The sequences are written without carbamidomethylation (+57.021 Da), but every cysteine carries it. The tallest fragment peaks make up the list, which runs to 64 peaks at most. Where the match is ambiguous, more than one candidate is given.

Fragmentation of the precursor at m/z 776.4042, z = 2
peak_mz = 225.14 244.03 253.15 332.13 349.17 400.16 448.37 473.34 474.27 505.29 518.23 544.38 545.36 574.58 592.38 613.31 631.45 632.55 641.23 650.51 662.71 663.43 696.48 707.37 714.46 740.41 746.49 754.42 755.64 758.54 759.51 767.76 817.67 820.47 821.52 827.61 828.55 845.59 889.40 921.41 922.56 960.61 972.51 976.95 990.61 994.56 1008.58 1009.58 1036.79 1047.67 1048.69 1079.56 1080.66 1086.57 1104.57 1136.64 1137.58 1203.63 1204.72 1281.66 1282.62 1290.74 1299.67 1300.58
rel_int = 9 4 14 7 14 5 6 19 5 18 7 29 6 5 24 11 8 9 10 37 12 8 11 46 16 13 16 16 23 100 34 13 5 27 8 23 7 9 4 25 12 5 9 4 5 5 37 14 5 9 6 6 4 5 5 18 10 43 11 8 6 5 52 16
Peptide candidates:
- ELETAYSNLLRDK	0.90
Mass error: -0.1 ppm; Share of listed intensity explained: 38%; Cleavages seen: 5 of 12; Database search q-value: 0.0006; Precursor neutral mass: 1550.794 Da
Annotation:
ion	m/z
b_2-H2O	225.14
b_4	473.34
b_4 M+1	474.27
b_5	544.38
b_5 M+1	545.36
b_6	707.37
y_6	758.54
y_6 M+1	759.51
p-H2O(2+)	767.76
y_7-H2O	827.61
y_7	845.59
y_8-H2O	990.61
y_8	1008.58
y_8 M+1	1009.58
y_9	1079.56
y_9 M+1	1080.66
b_11	1290.74

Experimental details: The sample derives from Homo sapiens. Sample conditions: strain: MCF-7; material: cells; extract: immunoprecipitate, in-gel trypsin digest. Proteins were subjected to digestion with trypsin. MS2 resolution: low (0.5 m/z tolerance).